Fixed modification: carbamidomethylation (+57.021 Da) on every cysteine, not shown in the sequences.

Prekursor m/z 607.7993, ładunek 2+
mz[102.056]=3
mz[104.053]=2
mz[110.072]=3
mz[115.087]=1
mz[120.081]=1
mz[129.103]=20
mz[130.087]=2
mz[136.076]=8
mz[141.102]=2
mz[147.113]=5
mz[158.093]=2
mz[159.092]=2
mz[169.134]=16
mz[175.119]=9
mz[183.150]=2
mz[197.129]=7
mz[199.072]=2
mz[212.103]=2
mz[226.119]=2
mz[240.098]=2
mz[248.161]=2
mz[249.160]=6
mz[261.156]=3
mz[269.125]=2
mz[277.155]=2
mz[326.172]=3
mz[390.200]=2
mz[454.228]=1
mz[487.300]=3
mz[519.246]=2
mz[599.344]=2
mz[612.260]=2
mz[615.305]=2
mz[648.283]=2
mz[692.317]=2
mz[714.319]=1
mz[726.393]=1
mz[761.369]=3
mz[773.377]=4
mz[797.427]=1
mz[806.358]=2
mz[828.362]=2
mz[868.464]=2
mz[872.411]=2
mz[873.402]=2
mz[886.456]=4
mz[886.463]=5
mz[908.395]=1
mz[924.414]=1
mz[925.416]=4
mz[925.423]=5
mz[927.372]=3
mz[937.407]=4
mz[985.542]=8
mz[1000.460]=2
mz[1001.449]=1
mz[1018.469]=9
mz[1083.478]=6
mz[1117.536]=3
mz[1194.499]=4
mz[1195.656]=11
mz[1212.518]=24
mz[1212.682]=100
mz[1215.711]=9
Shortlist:
1. PVEQLEEENK (confidence 0.99)
PTMs: none
Calculated mass: 1213.5826 Da
Precursor error: +1.2 ppm
Explained intensity: 26%
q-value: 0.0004
From protein: Uncharacterized protein (Tb10.26.0150, Q389G6)
Protein positions: 2-11
Protein's organism: Trypanosoma brucei
Stretches of unproven order: none
Annotation: 102.056 is immonium E, 129.103 is y1-H2O+, 130.087 is y1-NH3+, 147.113 is y1+, 169.134 is a2+, 197.129 is b2+, 261.156 is y2+, 326.172 is b3+, 390.200 is y3+, 454.228 is b4+, 519.246 is y4+, 648.283 is y5+, 761.369 is y6+, 872.411 is y7-NH3+, 937.407 is b8-NH3+, 1000.460 is y8-H2O+, 1001.449 is y8-NH3+, 1018.469 is y8+, 1117.536 is y9+

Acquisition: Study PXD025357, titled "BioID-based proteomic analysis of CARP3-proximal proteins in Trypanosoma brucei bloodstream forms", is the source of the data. The analysed material came from Trypanosoma brucei. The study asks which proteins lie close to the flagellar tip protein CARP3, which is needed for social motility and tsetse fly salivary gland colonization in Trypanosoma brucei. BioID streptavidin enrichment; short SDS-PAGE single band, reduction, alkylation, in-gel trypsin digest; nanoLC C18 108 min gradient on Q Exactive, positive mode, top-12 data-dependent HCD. Experimental condition: material: cells; time: bloodstream form. Proteins were digested with trypsin. Measurements were performed with Q Exactive as the instrument. Charge deconvolution was applied to those fragments whose charge was readable.